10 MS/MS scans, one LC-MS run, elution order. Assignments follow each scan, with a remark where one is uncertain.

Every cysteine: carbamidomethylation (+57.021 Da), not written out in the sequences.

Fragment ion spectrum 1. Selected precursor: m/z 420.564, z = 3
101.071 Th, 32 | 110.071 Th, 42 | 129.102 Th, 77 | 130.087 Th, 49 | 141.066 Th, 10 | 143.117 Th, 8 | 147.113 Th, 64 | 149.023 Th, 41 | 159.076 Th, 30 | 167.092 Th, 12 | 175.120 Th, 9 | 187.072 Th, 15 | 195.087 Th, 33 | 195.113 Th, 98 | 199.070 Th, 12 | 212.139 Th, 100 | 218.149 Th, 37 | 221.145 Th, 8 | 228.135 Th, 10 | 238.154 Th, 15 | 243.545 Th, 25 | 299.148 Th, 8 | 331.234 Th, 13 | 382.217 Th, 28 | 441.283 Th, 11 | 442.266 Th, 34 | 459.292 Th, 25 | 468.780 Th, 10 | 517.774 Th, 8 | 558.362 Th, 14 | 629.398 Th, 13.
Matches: no peptide assigned

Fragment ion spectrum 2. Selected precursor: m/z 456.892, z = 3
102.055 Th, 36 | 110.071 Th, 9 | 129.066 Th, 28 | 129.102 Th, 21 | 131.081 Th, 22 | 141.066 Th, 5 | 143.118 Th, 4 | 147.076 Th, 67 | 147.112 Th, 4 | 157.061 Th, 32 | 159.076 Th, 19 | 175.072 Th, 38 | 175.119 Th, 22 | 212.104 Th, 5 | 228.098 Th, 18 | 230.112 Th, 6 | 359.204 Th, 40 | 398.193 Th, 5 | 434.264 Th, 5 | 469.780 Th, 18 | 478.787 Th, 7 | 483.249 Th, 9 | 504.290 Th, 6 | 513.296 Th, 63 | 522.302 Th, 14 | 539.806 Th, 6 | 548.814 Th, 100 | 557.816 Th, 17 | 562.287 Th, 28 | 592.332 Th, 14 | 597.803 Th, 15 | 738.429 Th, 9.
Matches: unassigned

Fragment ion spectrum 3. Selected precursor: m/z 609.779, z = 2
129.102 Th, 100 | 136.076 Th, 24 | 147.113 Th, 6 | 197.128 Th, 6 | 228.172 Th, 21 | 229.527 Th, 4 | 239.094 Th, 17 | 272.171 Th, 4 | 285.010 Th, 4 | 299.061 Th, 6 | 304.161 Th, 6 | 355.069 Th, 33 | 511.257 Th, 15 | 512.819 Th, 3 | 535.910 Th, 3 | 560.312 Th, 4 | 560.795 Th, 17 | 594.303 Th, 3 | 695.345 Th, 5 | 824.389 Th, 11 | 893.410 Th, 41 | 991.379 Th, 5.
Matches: {"VKS(+79.97)ETGGFGTR": 0.95}
Fragment assignments: b2 = 228.172 | y10-H3PO4 2+ = 511.257 | parent-H3PO4 2+ = 560.795 | y6 = 594.303 | y7 = 695.345 | y8 = 824.389 | y9-H3PO4 = 893.410 | y9 = 991.379

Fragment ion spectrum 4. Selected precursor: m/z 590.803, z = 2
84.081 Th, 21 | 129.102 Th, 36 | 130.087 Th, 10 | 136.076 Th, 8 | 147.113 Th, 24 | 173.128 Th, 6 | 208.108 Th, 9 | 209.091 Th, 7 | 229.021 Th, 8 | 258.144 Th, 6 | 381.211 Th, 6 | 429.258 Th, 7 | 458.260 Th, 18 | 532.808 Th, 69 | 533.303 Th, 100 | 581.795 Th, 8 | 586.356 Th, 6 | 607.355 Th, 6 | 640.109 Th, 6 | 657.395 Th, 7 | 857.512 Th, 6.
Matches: no confident match

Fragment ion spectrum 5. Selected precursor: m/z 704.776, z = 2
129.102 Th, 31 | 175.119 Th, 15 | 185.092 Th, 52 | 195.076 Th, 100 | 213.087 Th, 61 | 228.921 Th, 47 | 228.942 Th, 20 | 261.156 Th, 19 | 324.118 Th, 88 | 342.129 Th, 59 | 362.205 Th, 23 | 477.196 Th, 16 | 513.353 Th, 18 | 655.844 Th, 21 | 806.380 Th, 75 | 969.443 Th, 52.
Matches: {"(+42.01)-S(+79.97)TEYGCQVTNK": 0.75, "(+42.01)-ST(+79.97)EYGCQVTNK": 0.25}
Fragment assignments (first sequence): y1-H2O = 129.102 | b2-H3PO4 = 213.087 | y2 = 261.156 | b3-H3PO4 = 342.129 | y3 = 362.205 | y7 = 806.380 | y8 = 969.443

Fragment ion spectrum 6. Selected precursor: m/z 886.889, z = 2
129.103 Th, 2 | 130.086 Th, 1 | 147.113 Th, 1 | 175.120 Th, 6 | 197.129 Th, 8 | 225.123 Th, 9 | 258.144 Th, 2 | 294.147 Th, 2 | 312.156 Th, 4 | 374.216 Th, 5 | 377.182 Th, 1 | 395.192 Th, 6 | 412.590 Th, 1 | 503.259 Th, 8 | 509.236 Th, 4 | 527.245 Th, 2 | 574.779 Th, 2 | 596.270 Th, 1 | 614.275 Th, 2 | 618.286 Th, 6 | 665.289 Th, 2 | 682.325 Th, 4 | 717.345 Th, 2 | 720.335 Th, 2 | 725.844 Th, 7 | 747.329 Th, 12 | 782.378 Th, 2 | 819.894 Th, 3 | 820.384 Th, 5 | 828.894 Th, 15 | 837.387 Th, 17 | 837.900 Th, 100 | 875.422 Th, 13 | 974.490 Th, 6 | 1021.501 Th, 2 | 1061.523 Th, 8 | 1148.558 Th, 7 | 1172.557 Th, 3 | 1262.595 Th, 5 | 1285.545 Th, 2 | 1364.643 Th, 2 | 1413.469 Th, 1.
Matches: {"(+42.01)-S(+79.97)LSTNSSVKEDEAQR": 0.98}
Fragment assignments: y1 = 175.120 | b2-H3PO4 = 225.123 | int KE = 258.144 | b3-H3PO4 = 312.156 | y3 = 374.216 | y4 = 503.259 | b5-H3PO4 = 527.245 | y10 2+ = 574.779 | b6-H3PO4 = 614.275 | y5 = 618.286 | y12 2+ = 682.325 | y13 2+ = 725.844 | y6 = 747.329 | y14 2+ = 782.378 | parent-H3PO4 2+ = 837.900 | y7 = 875.422 | y8 = 974.490 | y9 = 1061.523 | y10 = 1148.558 | b11-H3PO4 = 1172.557 | y11 = 1262.595

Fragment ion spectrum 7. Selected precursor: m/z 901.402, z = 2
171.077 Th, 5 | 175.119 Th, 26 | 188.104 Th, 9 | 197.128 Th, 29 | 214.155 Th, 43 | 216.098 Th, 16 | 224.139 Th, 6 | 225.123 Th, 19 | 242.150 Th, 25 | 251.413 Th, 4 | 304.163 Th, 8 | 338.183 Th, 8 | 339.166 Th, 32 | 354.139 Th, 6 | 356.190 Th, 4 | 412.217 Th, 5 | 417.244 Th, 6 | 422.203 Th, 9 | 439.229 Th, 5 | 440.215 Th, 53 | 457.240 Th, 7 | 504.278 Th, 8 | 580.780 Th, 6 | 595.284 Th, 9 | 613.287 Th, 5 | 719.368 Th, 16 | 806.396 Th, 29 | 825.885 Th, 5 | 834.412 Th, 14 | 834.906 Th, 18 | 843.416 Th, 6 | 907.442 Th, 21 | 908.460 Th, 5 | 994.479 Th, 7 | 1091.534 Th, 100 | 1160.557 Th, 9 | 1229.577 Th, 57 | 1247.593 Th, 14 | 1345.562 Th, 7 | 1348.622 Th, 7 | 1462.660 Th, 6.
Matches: {"QLNTSS(+79.97)PSTSSQSLER": 0.99}
Fragment assignments: y1 = 175.119 | int NT-CO = 188.104 | a2 = 214.155 | int NT = 216.098 | b2-H2O = 224.139 | b2-NH3 = 225.123 | b2 = 242.150 | y2 = 304.163 | b3-H2O = 338.183 | b3-NH3 = 339.166 | b3 = 356.190 | y3 = 417.244 | b4-H2O = 439.229 | b4-NH3 = 440.215 | b4 = 457.240 | y4 = 504.278 | y11-H3PO4 2+ = 580.780 | b6-H3PO4 = 613.287 | y6 = 719.368 | y7 = 806.396 | y8 = 907.442 | y9 = 994.479 | y10 = 1091.534 | y11-H3PO4 = 1160.557 | y12-H3PO4 = 1247.593 | y12 = 1345.562 | y13-H3PO4 = 1348.622 | y14-H3PO4 = 1462.660

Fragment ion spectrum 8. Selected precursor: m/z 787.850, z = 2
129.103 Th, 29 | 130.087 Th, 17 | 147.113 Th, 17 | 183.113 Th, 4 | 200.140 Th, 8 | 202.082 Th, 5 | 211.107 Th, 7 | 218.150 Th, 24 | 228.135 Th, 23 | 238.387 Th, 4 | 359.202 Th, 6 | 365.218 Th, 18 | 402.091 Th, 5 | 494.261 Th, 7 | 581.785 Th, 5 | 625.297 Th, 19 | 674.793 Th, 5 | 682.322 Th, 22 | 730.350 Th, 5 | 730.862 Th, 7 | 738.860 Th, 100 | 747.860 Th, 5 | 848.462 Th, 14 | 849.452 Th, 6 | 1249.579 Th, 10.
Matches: {"INSGGMS(+79.97)PEKEFAK": 0.90, "INS(+79.97)GGMSPEKEFAK": 0.05}
Fragment assignments (first sequence): y1-H2O = 129.103 | y1-NH3 = 130.087 | y1 = 147.113 | a2 = 200.140 | int NS = 202.082 | b2-NH3 = 211.107 | y2 = 218.150 | b2 = 228.135 | y3 = 365.218 | y4 = 494.261 | y11-H3PO4 2+ = 581.785 | y12-H3PO4 2+ = 625.297 | y13-H3PO4 2+ = 682.322 | parent-H3PO4 2+ = 738.860 | y12-H3PO4 = 1249.579

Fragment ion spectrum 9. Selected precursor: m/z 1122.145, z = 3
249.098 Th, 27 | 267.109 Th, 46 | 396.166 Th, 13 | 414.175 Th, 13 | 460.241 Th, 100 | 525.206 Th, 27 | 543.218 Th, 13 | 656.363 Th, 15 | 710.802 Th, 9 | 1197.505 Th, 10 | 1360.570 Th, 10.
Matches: {"EHFEPEDDHSPVVQTQEYSASES(+79.97)PVPSEK": 0.60, "EHFEPEDDHSPVVQTQEYSAS(+79.97)ESPVPSEK": 0.15, "EHFEPEDDHSPVVQTQEYS(+79.97)ASESPVPSEK": 0.10}
Fragment assignments (first sequence): b2-H2O = 249.098 | b2 = 267.109 | b3-H2O = 396.166 | b3 = 414.175 | y4 = 460.241 | b4-H2O = 525.206 | b4 = 543.218 | y6 = 656.363 | y11 = 1197.505 | y12 = 1360.570

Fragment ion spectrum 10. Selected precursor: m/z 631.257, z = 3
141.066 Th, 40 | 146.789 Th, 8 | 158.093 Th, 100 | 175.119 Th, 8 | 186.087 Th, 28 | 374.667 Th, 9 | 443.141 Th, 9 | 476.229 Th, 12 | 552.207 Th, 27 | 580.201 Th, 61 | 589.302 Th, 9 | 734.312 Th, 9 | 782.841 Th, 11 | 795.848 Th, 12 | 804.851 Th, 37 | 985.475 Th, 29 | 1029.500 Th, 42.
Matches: no peptide assigned

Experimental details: Origin (species): Caenorhabditis elegans. Conditions of this sample: material: whole animals, neuronal proteins labelled by TurboID; genotype: pkc-1(nj3) loss of function; pan-neuronal TurboID; time: young adult; extract: streptavidin-enriched proteins, phosphopeptides. The sample was digested using trypsin. Note that the data were acquired on Q Exactive HF with HCD fragmentation.